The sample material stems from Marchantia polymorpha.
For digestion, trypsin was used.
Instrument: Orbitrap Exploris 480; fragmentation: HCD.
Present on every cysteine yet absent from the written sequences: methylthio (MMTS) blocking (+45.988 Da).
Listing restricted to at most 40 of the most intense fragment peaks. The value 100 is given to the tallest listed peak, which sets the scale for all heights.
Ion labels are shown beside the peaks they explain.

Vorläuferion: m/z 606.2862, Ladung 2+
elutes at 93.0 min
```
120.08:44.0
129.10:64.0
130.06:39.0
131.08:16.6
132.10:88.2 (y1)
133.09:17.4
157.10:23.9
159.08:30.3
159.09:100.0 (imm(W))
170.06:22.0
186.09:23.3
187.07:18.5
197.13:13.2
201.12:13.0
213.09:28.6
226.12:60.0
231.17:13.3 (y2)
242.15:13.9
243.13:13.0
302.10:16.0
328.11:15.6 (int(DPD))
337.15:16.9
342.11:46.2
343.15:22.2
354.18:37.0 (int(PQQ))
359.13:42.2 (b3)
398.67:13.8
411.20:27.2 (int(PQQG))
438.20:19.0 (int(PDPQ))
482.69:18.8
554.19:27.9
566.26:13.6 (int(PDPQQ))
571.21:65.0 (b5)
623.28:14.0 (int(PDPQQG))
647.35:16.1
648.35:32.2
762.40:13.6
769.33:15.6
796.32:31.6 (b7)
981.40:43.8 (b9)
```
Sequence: WGDPDPQQGVL
Match probability: 0.99
Runners-up: none in contention
PTMs: none; Molecular formula: C54H78N14O18; Calculated monoisotopic mass: 1210.5619 Da; Mass error: -3.3 ppm; Bonds covered: 5 of 10; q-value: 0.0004; Protein: WD repeat-containing protein 74 (AXG93_1842s1160, A0A176WGD3); Residues: 61-71; Taxon: Marchantia polymorpha; Cleavage: one end was not made by the enzyme; Residues the ladder does not order: W1-D3, P4-D5, P6-Q7, Q8-G9